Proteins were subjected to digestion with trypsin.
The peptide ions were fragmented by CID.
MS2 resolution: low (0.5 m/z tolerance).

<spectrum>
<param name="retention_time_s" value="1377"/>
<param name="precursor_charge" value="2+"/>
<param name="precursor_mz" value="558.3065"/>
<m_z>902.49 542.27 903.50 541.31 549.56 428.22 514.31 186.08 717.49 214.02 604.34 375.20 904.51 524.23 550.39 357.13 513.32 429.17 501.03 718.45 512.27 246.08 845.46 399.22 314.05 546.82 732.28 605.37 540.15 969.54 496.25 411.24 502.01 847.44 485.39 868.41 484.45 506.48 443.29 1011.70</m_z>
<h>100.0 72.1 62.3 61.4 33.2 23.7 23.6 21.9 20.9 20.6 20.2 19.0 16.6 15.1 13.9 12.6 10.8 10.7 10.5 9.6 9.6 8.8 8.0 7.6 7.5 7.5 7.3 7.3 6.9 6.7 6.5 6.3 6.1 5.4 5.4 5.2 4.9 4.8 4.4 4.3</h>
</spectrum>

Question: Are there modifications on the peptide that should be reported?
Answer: No modifications to list.

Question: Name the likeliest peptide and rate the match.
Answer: NVGQIDQITK [99%]

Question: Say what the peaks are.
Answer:
a2: 186.08
b2: 214.02
b4: 399.22
b5: 512.27
precursor-H2O++: 549.56
y5: 604.34
y5 isotope: 605.37
y6: 717.49
y6 isotope: 718.45
y7: 845.46
b8: 868.41
y8: 902.49
y8 isotope: 903.50
b9: 969.54

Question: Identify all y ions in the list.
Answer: y5, y6, y7 and y8.